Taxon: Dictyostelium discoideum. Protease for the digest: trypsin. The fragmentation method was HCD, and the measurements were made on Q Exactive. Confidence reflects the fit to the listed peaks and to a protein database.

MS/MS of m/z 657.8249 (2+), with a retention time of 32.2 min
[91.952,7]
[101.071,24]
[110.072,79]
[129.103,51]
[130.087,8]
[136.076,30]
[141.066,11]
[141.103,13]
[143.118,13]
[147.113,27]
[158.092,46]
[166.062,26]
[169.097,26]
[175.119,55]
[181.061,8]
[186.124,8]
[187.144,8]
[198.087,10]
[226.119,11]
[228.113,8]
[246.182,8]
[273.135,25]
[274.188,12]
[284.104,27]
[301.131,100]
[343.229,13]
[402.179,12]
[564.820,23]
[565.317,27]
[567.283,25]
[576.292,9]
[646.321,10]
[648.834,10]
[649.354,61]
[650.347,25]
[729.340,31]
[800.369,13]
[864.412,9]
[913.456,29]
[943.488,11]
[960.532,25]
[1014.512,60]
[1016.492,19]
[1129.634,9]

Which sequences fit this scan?
YHTLAPMYYR
Match probability: 0.99

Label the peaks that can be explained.
- 110.072: imm H
- 136.076: imm Y
- 141.103: internal AP-CO
- 158.092: y1-NH3
- 169.097: internal AP
- 175.119: y1
- 273.135: a2
- 301.131: b2
- 402.179: b3
- 567.283: y9-H2O²⁺
- 576.292: y9²⁺
- 729.340: y5
- 913.456: y7
- 1014.512: y8